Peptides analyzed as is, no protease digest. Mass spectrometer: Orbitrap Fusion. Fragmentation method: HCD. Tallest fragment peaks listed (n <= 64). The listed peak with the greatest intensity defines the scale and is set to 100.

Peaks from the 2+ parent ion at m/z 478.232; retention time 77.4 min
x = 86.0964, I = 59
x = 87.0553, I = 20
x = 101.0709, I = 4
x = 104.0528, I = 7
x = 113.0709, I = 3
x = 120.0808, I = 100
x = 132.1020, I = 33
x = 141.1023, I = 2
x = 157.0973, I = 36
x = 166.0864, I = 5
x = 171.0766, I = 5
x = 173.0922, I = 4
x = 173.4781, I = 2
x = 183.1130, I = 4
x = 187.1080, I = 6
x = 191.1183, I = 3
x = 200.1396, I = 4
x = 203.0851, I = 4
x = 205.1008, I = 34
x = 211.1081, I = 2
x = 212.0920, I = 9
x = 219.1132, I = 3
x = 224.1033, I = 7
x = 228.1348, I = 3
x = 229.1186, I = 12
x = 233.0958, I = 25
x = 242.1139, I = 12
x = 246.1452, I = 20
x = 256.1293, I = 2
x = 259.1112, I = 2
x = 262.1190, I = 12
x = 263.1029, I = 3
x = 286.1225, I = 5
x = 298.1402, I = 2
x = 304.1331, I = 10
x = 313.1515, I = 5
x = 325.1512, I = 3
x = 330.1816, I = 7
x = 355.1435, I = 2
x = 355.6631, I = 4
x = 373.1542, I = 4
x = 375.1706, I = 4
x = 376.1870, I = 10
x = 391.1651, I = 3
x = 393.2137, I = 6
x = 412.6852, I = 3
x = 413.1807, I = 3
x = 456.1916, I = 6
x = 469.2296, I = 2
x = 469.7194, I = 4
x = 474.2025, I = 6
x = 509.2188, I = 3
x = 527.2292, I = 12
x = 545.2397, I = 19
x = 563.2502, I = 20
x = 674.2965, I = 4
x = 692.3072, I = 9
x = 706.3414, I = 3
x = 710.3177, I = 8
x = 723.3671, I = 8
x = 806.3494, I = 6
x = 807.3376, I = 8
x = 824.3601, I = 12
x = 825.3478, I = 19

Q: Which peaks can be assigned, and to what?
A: 132.1020 -> y1 | 246.1452 -> y2 | 393.2137 -> y3 | 723.3671 -> y7 | 233.0958 -> b2 | 304.1331 -> b3 | 391.1651 -> b4 | 563.2502 -> b6 | 710.3177 -> b7 | 824.3601 -> b8 | 228.1348 -> y2-H2O | 229.1186 -> y2-NH3 | 376.1870 -> y3-NH3 | 706.3414 -> y7-NH3 | 286.1225 -> b3-H2O | 373.1542 -> b4-H2O | 474.2025 -> b5-H2O | 545.2397 -> b6-H2O | 692.3072 -> b7-H2O | 806.3494 -> b8-H2O | 807.3376 -> b8-NH3 | 205.1008 -> a2 | 469.2296 -> prec-H2O++ | 469.7194 -> prec-NH3++ | 173.0922 -> internal TA | 191.1183 -> internal AF-CO | 203.0851 -> internal MA | 219.1132 -> internal AF | 262.1190 -> internal FN | 86.0964 -> immonium L/I | 87.0553 -> immonium N | 104.0528 -> immonium M | 120.0808 -> immonium F

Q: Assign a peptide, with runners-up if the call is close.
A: TMASTAFNL - high, 99%

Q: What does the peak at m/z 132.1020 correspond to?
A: m/z 132.1020 corresponds to y1, i.e. the last residue (L), charge 1+.